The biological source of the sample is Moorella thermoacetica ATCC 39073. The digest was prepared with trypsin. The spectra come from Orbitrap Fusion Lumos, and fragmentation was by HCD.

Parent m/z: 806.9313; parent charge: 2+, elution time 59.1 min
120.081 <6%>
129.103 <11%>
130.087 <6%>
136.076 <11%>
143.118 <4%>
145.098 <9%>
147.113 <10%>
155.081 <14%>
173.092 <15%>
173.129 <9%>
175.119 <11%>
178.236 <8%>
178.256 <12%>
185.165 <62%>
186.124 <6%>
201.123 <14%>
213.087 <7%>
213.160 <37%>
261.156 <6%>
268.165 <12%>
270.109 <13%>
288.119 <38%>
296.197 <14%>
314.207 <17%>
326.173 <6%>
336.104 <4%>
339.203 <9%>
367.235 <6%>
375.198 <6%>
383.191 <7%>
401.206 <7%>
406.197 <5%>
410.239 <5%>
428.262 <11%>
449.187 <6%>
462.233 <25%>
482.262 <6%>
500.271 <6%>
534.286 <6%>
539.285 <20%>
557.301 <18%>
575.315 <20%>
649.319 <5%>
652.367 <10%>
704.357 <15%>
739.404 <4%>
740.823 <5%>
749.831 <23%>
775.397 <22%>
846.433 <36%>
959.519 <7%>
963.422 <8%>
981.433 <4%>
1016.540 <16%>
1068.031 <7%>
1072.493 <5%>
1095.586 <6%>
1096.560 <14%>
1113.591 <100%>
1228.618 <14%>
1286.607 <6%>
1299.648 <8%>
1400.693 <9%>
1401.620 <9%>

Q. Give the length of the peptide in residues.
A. Number of residues: 16.

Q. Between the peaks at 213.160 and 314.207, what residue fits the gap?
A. Peak-to-peak difference 101.047; matches threonine (T), residue mass 101.048.

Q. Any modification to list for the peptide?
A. Nope.

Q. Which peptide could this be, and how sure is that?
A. LVTADPGIAAEISNNK (near certain)

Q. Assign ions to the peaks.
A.
147.113  y1+
261.156  y2+
375.198  y3+
462.233  y4+
575.315  y5+
704.357  y6+
775.397  y7+
846.433  y8+
959.519  y9+
1016.540  y10+
1113.591  y11+
557.301  y11++
1228.618  y12+
1299.648  y13+
1400.693  y14+
213.160  b2+
314.207  b3+
500.271  b5+
129.103  y1-H2O+
130.087  y1-NH3+
1095.586  y11-H2O+
1096.560  y11-NH3+
296.197  b3-H2O+
367.235  b4-H2O+
482.262  b5-H2O+
185.165  a2+
145.098  internal TA-CO
155.081  internal PG
173.092  internal TA
173.129  internal VT-CO
201.123  internal VT
213.087  internal DP
268.165  internal PGI
270.109  internal DPG
288.119  internal TAD
339.203  internal PGIA
383.191  internal DPGI
401.206  internal AEIS
410.239  internal PGIAA
539.285  internal PGIAAE

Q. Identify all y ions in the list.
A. y1, y2, y3, y4, y5, y6, y7, y8, y9, y10, y11, y12, y13 and y14.

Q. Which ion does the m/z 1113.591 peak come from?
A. For m/z 1113.591, the assignment is y11+: the last 11 residues (PGIAAEISNNK), charge 1+.

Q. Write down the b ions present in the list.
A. b2, b3 and b5.